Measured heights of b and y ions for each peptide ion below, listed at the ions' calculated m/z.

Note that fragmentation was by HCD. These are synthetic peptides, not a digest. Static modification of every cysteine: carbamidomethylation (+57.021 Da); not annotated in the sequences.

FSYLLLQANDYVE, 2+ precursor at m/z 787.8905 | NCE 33
148.0604 100 y1
235.1077 12 b2
247.1288 84 y2
398.1711 39 b3
410.1922 7 y3
511.2551 42 b4
624.3392 45 b5
737.4232 31 b6
865.4818 18 b7
936.5189 18 b8
1165.5887 19 b10

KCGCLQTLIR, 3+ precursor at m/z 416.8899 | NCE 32
175.1190 49 y1
201.1472 2 y3(2+)
253.5961 4 b4(2+)
288.2030 36 y2
289.1329 6 b2
310.1382 1 b5(2+)
346.1544 6 b3
401.2871 41 y3
424.6913 1 b7(2+)
502.3347 100 y4
506.1850 69 b4
619.2690 19 b5
630.3933 23 y5
743.4774 2 y6
747.3276 2 b6
848.3753 1 b7

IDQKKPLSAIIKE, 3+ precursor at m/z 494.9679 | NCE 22
148.0604 74 y1
229.1183 59 b2
251.6654 3 y4(2+)
276.1554 23 y2
287.1840 2 y5(2+)
307.1870 2 b5(2+)
330.7000 3 y6(2+)
355.7134 5 b6(2+)
357.1768 14 b3
389.2395 15 y3
412.2554 26 b7(2+)
435.7684 30 y8(2+)
455.7715 9 b8(2+)
485.2718 11 b4
491.2900 18 b9(2+)
499.8159 19 y9(2+)
502.3235 17 y4
547.8320 38 b10(2+)
563.8633 34 y10(2+)
573.3607 16 y5
604.3741 55 b11(2+)
613.3668 13 b5
627.8926 72 y11(2+)
660.3926 31 y6
668.4216 59 b12(2+)
685.4061 100 y12(2+)
710.4196 10 b6
773.4767 3 y7
823.5036 3 b7
870.5295 8 y8
981.5728 4 b9
1094.6569 7 b10
1207.7408 5 b11

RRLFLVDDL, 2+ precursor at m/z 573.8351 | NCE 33
132.1019 4 y1
247.1288 5 y2
287.1846 2 b4(2+)
313.2095 2 b2
343.7267 6 b5(2+)
362.1558 1 y3
393.2609 9 b6(2+)
426.2935 1 b3
450.7743 100 b7(2+)
461.2242 1 y4
508.2878 90 b8(2+)
686.4460 2 b5
785.5145 2 b6
900.5414 1 b7
990.5618 1 y8
1015.5684 1 b8

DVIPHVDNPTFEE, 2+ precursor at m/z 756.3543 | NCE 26
148.0604 36 y1
215.1026 61 b2
328.1867 25 b3
424.1714 53 y3
425.2395 1 b4
445.7220 9 b8(2+)
494.2484 7 b9(2+)
525.2191 5 y4
544.7722 20 b10(2+)
562.2984 9 b5
592.7646 3 y10(2+)
618.3064 11 b11(2+)
622.2719 58 y5
649.3066 5 y11(2+)
661.3668 17 b6
682.8277 16 b12(2+)
736.3148 4 y6
776.3937 16 b7
890.4366 100 b8
987.4894 7 b9
1088.5371 79 b10
1184.5219 37 y10
1235.6055 62 b11
1297.6060 6 y11
1364.6481 10 b12

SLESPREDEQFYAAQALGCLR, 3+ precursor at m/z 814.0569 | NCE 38
175.1190 51 y1
201.1234 42 b2
288.2030 15 y2
330.1660 13 b3
417.1980 8 b4
448.2337 16 y3
505.2551 94 y4
586.2650 12 b10(2+)
618.3392 90 y5
659.7991 6 b11(2+)
689.3763 100 y6
817.4349 72 y7
888.4720 82 y8
914.4214 31 b8
959.5091 75 y9
1043.4640 42 b9
1056.0023 7 y18(2+)
1120.5237 7 y19(2+)
1122.5724 31 y10
1171.5226 73 b10
1269.6409 12 y11
1318.5909 35 b11
1481.6543 7 b12
1552.6914 4 b13

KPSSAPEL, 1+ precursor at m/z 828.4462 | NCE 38
226.1550 65 b2
261.1445 6 y2
313.1870 16 b3
358.1973 100 y3
400.2191 11 b4
429.2344 9 y4
471.2562 69 b5
568.3090 3 b6
697.3515 7 b7
700.3512 11 y7

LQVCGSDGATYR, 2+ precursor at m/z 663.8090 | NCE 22
175.1190 3 y1
242.1499 100 b2
338.1823 3 y2
341.2183 31 b3
439.2299 5 y3
493.7035 4 y9(2+)
501.2490 9 b4
510.2671 1 y4
543.2377 28 y10(2+)
558.2704 2 b5
567.2885 8 y5
607.2670 12 y11(2+)
645.3025 2 b6
682.3155 7 y6
760.3294 3 b7
769.3475 5 y7
817.3509 1 b8
826.3690 26 y8
888.3880 2 b9
986.3996 47 y9
989.4357 1 b10
1085.4680 65 y10
1152.4990 1 b11
1213.5266 1 y11

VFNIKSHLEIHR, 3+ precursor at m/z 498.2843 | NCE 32
175.1190 41 y1
247.1441 18 b2
312.1779 10 y2
402.7274 9 y6(2+)
425.2619 25 y3
446.2434 11 y7(2+)
510.2909 65 y8(2+)
554.3045 49 y4
566.8329 33 y9(2+)
623.8544 100 y10(2+)
667.3886 34 y5
697.3886 74 y11(2+)
804.4475 35 y6
891.4796 70 y7
1019.5745 31 y8

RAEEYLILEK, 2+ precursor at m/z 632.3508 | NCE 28
147.1128 38 y1
228.1455 1 b2
276.1554 37 y2
325.1506 1 b5(2+)
357.1881 3 b3
381.6927 11 b6(2+)
389.2395 38 y3
438.2347 14 b7(2+)
486.2307 7 b4
494.7767 7 b8(2+)
502.3235 8 y4
559.2980 1 b9(2+)
615.4076 2 y5
649.2940 17 b5
762.3781 60 b6
778.4709 3 y6
875.4622 100 b7
907.5135 2 y7
988.5462 59 b8
1036.5562 1 y8
1107.5933 2 y9
1117.5887 51 b9

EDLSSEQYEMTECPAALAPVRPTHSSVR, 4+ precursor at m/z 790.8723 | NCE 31
175.1190 4 y1
245.0768 6 b2
274.1874 1 y2
358.1609 2 b3
445.1929 2 b4
448.2514 1 y4
520.2986 11 y15(3+)
532.2249 1 b5
568.3202 16 y10(2+)
573.6422 7 y16(3+)
603.8387 16 y11(2+)
660.3807 20 y12(2+)
661.2675 2 b6
695.8993 23 y13(2+)
731.4178 15 y14(2+)
779.9443 100 y15(2+)
783.4108 1 y7
789.3261 4 b7
791.3877 49 y21(3+)
859.9596 28 y16(2+)
924.4809 14 y17(2+)
952.3894 3 b8
963.1006 1 b26(3+)
975.0047 13 y18(2+)
1040.5249 7 y19(2+)
1081.4320 4 b9
1105.0463 4 y20(2+)
1186.5779 2 y21(2+)
1212.4725 2 b10

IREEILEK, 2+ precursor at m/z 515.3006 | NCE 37
147.1128 61 y1
264.6425 5 b4(2+)
270.1924 8 b2
276.1554 21 y2
321.1845 1 b5(2+)
377.7265 1 b6(2+)
389.2395 8 y3
399.2350 6 b3
442.2478 1 b7(2+)
458.7585 1 y7(2+)
502.3235 2 y4
528.2776 100 b4
631.3661 1 y5
641.3617 92 b5
754.4457 50 b6
760.4087 2 y6
883.4883 28 b7
916.5098 1 y7

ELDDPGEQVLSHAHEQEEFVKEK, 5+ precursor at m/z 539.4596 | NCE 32
147.1128 34 y1
202.6288 2 y3(2+)
243.1339 16 b2
252.1630 2 y4(2+)
276.1554 36 y2
325.6972 16 y5(2+)
358.1609 4 b3
390.2185 6 y6(2+)
404.2504 50 y3
434.8823 3 y10(3+)
454.7398 6 y7(2+)
458.5614 5 y11(3+)
473.1878 42 b4
503.3188 33 y4
504.2477 41 y12(3+)
518.7691 7 y8(2+)
533.2584 75 y13(3+)
570.2406 3 b5
570.9531 100 y14(3+)
583.2904 7 y9(2+)
603.9758 40 y15(3+)
627.2620 34 b6
646.6620 11 y16(3+)
650.3872 46 y5
651.8199 27 y10(2+)
687.3384 36 y11(2+)
708.6834 35 y18(3+)
741.0343 63 y19(3+)
755.8679 27 y12(2+)
779.4298 27 y6
799.3839 81 y13(2+)
855.9259 49 y14(2+)
884.3632 13 b8
905.4601 18 y15(2+)
908.4724 22 y7
969.4894 7 y16(2+)
1036.5310 8 y8
1062.5215 5 y18(2+)
1165.5735 10 y9
1302.6324 4 y10

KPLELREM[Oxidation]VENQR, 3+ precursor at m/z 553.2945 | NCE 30
175.1190 4 y1
226.1550 4 b2
303.1775 2 y2
339.2391 1 b3
417.2205 3 y3
468.2816 1 b4
507.2761 1 b8(2+)
539.2589 1 y8(2+)
546.2631 2 y4
595.8010 9 y9(2+)
621.3315 1 b10(2+)
645.3315 1 y5
660.3223 17 y10(2+)
678.3530 1 b11(2+)
716.8643 28 y11(2+)
765.3907 100 y12(2+)
792.3669 1 y6
866.5094 1 b7
1355.6987 1 b11